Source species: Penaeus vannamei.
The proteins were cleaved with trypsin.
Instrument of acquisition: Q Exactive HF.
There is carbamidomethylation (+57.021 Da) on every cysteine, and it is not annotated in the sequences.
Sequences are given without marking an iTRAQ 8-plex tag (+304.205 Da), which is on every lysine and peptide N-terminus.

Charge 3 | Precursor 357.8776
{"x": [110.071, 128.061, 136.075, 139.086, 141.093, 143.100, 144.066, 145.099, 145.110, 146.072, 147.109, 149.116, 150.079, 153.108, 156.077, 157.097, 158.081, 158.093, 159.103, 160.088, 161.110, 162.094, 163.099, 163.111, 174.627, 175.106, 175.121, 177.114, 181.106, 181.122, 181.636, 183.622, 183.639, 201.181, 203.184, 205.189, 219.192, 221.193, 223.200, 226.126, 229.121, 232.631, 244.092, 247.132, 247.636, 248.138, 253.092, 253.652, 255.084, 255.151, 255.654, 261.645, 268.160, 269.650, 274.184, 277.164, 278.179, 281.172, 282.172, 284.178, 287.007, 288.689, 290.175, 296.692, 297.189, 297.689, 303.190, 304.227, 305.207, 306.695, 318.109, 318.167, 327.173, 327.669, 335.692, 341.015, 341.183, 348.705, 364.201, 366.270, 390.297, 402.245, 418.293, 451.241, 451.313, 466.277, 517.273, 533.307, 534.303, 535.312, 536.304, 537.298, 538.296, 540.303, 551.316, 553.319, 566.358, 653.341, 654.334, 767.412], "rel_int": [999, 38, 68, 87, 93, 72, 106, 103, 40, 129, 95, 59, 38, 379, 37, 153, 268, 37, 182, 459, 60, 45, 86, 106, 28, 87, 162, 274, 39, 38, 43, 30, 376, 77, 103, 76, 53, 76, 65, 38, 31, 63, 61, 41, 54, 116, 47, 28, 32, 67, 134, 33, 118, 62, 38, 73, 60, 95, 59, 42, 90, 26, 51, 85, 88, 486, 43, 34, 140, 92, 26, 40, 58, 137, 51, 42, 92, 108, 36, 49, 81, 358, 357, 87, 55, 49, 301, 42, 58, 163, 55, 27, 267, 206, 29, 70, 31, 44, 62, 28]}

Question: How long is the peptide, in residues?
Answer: The peptide is 7 residues long.

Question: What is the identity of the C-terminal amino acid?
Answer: Arginine, written R.

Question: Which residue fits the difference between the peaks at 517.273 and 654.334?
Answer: The gap comes to 137.061. The residue that fits is histidine (H), residue mass 137.059.

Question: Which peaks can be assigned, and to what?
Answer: 175.121 (y1); 274.184 (y2); 402.245 (y4); 517.273 (y5); 654.334 (y6); 327.669 (y6 2+); 418.293 (b1); 278.179 (b2 2+); 335.692 (b3 2+); 364.201 (b4 2+); 158.093 (y1-NH3); 390.297 (a1); 244.092 (internal-DGA); 110.071 (imm. H)

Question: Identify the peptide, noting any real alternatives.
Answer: LHDGAVR
Chance of being right: 95%